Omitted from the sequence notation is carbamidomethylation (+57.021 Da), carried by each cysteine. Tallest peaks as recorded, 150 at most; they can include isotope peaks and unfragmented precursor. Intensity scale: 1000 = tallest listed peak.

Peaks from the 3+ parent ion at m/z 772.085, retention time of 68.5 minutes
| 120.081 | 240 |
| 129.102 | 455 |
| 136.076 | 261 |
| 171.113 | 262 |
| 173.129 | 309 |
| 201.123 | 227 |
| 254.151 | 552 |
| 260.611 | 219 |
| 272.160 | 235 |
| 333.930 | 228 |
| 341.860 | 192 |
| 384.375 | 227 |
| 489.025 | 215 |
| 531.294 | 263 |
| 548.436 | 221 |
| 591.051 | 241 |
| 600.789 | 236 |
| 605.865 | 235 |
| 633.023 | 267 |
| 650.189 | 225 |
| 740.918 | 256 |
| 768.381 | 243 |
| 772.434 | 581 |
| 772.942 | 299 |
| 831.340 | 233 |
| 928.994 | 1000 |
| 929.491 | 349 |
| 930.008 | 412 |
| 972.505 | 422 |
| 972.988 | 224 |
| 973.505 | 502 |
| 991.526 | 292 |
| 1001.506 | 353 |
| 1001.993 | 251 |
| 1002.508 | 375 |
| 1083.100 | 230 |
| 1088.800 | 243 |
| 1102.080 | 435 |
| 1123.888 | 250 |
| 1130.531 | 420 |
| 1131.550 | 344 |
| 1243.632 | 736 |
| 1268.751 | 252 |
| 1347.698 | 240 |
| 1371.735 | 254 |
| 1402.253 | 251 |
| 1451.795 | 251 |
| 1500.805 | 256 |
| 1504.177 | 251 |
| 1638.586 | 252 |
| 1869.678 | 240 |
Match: IGTVSPLFQKLENDQIENLR (prob. 0.90)
Elemental formula: C102H168N28O33
Intensity explained: 34%
Bonds covered: 9 of 19
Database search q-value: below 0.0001
Taxon: Mus musculus
Order taken from the database: I1-G2, P6-Q9, N13-I16, E17-R20
Assigned peaks: 120.081 [F immonium], 171.113 [b2], 254.151 [b3-H2O], 272.160 [b3], 531.294 [y4], 928.994 [y15^2], 929.491 [y15^2+i], 972.505 [y16^2], 1001.506 [y8], 1002.508 [y8+i], 1130.531 [y9], 1243.632 [y10], 1371.735 [y11]

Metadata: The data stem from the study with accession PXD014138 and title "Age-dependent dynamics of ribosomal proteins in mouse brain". The sample comes from Mus musculus. The sample was digested using trypsin. Spectra from Orbitrap Fusion.